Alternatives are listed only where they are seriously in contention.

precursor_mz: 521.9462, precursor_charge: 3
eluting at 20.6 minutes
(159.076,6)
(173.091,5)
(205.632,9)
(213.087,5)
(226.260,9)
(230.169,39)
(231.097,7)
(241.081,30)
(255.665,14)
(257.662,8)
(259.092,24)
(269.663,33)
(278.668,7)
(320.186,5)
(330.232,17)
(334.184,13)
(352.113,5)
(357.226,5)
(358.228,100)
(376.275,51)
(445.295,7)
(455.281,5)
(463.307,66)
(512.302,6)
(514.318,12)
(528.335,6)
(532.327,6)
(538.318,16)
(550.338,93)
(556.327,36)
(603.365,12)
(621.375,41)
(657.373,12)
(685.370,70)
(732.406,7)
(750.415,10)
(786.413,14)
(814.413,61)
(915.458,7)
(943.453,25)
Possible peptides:
  (+229.16)-QPTEEEASSK(+229.16) - 99%
Modified residues: a TMT 6/10/11-plex tag on the N-terminus and a TMT 6/10/11-plex tag on K10; Chemical formula: C60[13C]8H112N14[15N]2O25; Explained intensity: 86%; Bond coverage: 9 of 9; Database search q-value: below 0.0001; Protein: Splicing factor 3A subunit 1 (SF3A1, Q15459); Position in protein: 21-30; Observed mass: 1562.817 Da
Fragment matches:
(159.076,6) internal AS
(173.091,5) ?
(205.632,9) ?
(213.087,5) internal TE-H2O
(226.260,9) ?
(230.169,39) whole tag
(231.097,7) internal TE
(241.081,30) internal EE-H2O
(255.665,14) ?
(257.662,8) ?
(259.092,24) internal EE
(269.663,33) ?
(278.668,7) ?
(320.186,5) ?
(330.232,17) a1
(334.184,13) ?
(352.113,5) ?
(357.226,5) ?
(358.228,100) b1
(376.275,51) y1
(445.295,7) y2-H2O
(455.281,5) b2
(463.307,66) y2
(512.302,6) ?
(514.318,12) ?
(528.335,6) a3
(532.327,6) y3-H2O
(538.318,16) b3-H2O
(550.338,93) y3
(556.327,36) b3
(603.365,12) y4-H2O
(621.375,41) y4
(657.373,12) a4
(685.370,70) b4
(732.406,7) y5-H2O
(750.415,10) y5
(786.413,14) a5
(814.413,61) b5
(915.458,7) a6
(943.453,25) b6

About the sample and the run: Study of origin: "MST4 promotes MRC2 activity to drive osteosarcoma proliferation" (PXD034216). This sample is of Homo sapiens origin. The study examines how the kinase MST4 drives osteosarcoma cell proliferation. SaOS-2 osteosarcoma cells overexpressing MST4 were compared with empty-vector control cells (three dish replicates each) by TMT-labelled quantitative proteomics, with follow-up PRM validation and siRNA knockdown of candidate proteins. The sample: strain: SaOS-2; material: osteosarcoma cells; tmt mix: MST4 overexpression and empty vector control, three replicates each. The digestion used trypsin. Run on Orbitrap Fusion, fragmented with HCD.